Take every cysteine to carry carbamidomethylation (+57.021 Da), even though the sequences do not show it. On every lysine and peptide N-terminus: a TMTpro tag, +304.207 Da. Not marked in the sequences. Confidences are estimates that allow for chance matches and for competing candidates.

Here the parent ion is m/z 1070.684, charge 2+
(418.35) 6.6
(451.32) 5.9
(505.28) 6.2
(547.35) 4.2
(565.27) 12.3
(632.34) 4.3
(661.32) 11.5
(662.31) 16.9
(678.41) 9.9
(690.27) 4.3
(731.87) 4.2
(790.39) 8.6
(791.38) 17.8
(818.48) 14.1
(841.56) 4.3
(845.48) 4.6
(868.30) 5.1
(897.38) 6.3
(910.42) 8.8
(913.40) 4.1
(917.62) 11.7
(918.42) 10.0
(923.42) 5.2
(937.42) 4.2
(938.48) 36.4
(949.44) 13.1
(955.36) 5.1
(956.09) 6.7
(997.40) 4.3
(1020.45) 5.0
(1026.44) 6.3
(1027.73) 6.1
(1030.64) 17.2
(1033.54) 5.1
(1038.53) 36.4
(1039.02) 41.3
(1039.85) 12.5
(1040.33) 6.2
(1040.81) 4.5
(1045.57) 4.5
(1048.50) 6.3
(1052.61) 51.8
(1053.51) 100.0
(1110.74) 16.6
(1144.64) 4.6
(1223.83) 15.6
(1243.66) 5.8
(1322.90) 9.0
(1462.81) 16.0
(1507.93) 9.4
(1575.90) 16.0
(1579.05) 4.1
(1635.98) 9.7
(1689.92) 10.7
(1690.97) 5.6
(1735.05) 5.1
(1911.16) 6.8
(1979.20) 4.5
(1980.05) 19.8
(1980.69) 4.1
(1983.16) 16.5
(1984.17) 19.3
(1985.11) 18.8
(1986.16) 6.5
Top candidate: TVGAGQVIKINK [99%]
Mods: only the fixed ones | Monoisotopic mass: 2139.3561 Da | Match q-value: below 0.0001 | Source protein: Elongation factor Tu (tuf, A0A291QDM5) | Organism: Streptomyces formicae | Order taken from the database: none
Peak labels: 451.32 = y1; 505.28 = b2; 547.35 = y2-H2O; 565.27 = y2; 661.32 = y3-NH3; 662.31 = a5 or y6++; 678.41 = y3; 690.27 = b5; 790.39 = y9++ or a6; 818.48 = b6; 845.48 = b11++; 868.30 = y11++; 917.62 = b7; 1030.64 = b8; 1110.74 = y4; 1223.83 = y5; 1322.90 = y6; 1462.81 = b9; 1507.93 = y8; 1575.90 = b10; 1579.05 = y9; 1635.98 = y10; 1689.92 = b11; 1690.97 = b11 isotope; 1735.05 = y11

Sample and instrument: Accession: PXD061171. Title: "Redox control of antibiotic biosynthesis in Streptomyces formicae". Taxon: Streptomyces formicae. Experimental condition: material: whole-cell biomass; medium: SFM agar; time: 5 days growth. Digest: trypsin. Recorded with CID fragmentation (instrument: Orbitrap Eclipse). MS2 resolution: low (0.5 m/z tolerance).